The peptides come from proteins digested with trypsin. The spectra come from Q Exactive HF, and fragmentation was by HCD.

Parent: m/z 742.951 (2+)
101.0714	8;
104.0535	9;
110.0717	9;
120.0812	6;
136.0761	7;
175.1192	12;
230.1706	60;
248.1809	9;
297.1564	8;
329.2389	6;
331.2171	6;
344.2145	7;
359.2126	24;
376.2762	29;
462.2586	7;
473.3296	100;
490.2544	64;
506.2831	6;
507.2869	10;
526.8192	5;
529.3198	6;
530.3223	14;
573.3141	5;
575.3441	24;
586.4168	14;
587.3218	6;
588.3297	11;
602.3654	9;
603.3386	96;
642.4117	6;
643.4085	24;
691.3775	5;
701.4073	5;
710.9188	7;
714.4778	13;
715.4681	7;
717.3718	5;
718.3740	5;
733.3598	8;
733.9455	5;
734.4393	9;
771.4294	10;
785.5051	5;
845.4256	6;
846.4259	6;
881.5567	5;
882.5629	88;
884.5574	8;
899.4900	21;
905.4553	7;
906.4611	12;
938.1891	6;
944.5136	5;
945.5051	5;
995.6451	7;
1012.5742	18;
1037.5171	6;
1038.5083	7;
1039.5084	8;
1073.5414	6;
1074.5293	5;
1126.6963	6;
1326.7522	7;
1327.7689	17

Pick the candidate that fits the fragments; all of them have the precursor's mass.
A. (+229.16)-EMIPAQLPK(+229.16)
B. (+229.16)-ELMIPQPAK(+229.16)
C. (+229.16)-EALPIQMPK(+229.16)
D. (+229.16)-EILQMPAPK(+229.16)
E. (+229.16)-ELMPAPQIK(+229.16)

A, namely (+229.16)-EMIPAQLPK(+229.16). Matched fragment ions of the b and y series: 14 for A, 5 for B, 5 for C, 5 for D and 8 for E.

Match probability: 0.99
Assigned peaks: 101.07 -> Imm-Q; 104.05 -> Imm-M; 230.17 -> cleaved tag; 297.16 -> PAQ internal; 331.22 -> a1; 359.21 -> b1; 376.28 -> y1; 462.26 -> a2; 473.33 -> y2; 490.25 -> b2; 575.34 -> a3; 586.42 -> y3; 603.34 -> b3; 714.48 -> y4; 733.95 -> precursor-18^2; 734.44 -> precursor-17^2; 771.43 -> b5; 785.51 -> y5; 882.56 -> y6; 899.49 -> b6; 995.65 -> y7; 1012.57 -> b7; 1126.70 -> y8